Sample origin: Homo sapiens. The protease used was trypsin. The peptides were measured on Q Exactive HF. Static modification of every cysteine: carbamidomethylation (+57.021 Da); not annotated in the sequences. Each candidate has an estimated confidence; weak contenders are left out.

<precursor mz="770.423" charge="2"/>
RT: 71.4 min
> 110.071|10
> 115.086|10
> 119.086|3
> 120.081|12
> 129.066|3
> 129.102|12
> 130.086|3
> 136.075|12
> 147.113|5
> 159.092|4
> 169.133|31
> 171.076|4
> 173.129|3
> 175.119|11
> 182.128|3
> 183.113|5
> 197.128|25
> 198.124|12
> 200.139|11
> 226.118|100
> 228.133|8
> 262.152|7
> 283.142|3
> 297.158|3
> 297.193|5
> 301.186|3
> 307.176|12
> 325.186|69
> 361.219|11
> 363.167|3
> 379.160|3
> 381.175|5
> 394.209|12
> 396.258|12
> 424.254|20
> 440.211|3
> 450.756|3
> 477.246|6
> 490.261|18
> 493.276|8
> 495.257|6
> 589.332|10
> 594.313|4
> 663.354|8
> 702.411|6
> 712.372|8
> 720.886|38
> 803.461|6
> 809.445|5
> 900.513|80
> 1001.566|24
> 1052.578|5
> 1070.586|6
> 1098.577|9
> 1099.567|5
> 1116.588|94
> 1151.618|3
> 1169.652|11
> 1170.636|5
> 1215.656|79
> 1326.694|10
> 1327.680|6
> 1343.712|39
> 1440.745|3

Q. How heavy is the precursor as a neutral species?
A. Neutral mass: 1538.831 Da; formula: (m/z − 1.00728) × 2.

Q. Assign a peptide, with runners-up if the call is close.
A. VPQVS[Formyl]TPTLVEVSR (highly likely) or VPQVST[Formyl]PTLVEVSR (less likely)
The doubt is over which residue is modified.

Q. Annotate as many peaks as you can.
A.
  169.133 a(2)
  175.119 y(1)
  197.128 b(2)
  198.124 int PQ-CO
  200.139 int QV-CO
  226.118 int PQ
  228.133 int QV
  262.152 y(2)
  297.193 a(3)
  307.176 b(3)-H2O
  325.186 b(3)
  361.219 y(3)
  396.258 a(4)
  424.254 b(4)
  440.211 int PQVS[Formyl]
  450.756 y(8)^2
  490.261 y(4)
  589.332 y(5)
  663.354 y(12)-H2O^2
  702.411 y(6)
  712.372 y(13)-NH3^2
  720.886 y(13)^2
  803.461 y(7)
  900.513 y(8)
  1001.566 y(9)
  1098.577 y(10)-H2O
  1099.567 y(10)-NH3
  1116.588 y(10)
  1215.656 y(11)
  1326.694 y(12)-NH3
  1343.712 y(12)

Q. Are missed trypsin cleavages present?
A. Missed sites: 0.